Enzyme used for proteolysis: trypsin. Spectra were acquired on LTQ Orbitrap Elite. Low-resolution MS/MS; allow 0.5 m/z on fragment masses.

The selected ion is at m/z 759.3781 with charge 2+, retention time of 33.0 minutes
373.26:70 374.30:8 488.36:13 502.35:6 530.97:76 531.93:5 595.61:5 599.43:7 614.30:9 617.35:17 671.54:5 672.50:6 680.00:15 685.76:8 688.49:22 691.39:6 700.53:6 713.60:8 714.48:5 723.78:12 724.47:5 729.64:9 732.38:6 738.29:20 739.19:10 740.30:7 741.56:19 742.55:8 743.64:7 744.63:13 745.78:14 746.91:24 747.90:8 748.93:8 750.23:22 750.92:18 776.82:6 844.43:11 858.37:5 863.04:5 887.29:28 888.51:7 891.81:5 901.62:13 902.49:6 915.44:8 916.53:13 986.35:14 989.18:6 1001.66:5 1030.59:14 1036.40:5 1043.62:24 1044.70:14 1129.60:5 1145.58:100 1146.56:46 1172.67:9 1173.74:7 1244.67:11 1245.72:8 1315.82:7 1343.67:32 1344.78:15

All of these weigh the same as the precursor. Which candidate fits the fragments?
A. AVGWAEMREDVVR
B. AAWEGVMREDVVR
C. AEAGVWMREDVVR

B - AAWEGVMREDVVR. A count of matched b and y ions gives 12 for A, 16 for B and 13 for C.

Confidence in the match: 99%
Marked peaks: 373.26 -> y3 | 488.36 -> y4 | 617.35 -> y5 | 502.35 -> y8++ | 530.97 -> y9++ | 595.61 -> y10++ | 688.49 -> y11++ | 614.30 -> b6 | 901.62 -> b8 | 1030.59 -> b9 | 1145.58 -> b10 | 1244.67 -> b11 | 1343.67 -> b12 | 599.43 -> y5-H2O | 1043.62 -> y9-NH3 | 1172.67 -> y10-NH3 | 374.30 -> y3 isotope | 902.49 -> b8 isotope | 1044.70 -> y9-NH3 isotope | 1146.56 -> b10 isotope | 1173.74 -> y10-NH3 isotope | 1245.72 -> b11 isotope | 1344.78 -> b12 isotope